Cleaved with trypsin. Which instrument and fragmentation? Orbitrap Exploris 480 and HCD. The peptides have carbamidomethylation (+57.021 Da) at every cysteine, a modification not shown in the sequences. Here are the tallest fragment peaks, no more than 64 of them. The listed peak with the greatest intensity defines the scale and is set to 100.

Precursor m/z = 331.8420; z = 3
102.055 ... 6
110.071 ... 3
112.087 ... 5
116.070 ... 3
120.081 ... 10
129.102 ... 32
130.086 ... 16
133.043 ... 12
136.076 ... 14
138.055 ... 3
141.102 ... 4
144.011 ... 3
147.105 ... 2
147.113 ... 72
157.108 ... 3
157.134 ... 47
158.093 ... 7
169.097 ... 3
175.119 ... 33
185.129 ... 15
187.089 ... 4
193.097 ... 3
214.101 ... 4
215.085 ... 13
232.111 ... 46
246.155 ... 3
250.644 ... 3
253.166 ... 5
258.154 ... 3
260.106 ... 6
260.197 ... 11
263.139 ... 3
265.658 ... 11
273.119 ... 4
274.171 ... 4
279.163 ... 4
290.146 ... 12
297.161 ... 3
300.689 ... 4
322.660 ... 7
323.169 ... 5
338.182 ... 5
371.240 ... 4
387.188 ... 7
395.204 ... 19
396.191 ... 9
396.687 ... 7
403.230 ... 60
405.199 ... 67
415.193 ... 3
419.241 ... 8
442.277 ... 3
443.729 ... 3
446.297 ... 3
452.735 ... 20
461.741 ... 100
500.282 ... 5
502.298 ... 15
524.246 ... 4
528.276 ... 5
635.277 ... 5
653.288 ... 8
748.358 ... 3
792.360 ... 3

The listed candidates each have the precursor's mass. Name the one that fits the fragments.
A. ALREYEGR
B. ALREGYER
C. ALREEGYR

Answer: C

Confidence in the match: 99%
Interpreted peaks:
461.741 → y7²⁺
405.199 → y6²⁺
157.134 → a2
175.119 → y1
452.735 → y7-H2O²⁺
395.204 → y3
185.129 → b2
136.076 → immonium Y
396.191 → y6-H2O²⁺
653.288 → y5
158.093 → y1-NH3
396.687 → y6-NH3²⁺
102.055 → immonium E
635.277 → y5-H2O
528.276 → internal LREE
338.182 → y2
112.087 → immonium R-NH3
524.246 → y4
157.108 → y1-H2O
792.360 → y6-NH3
415.193 → internal REE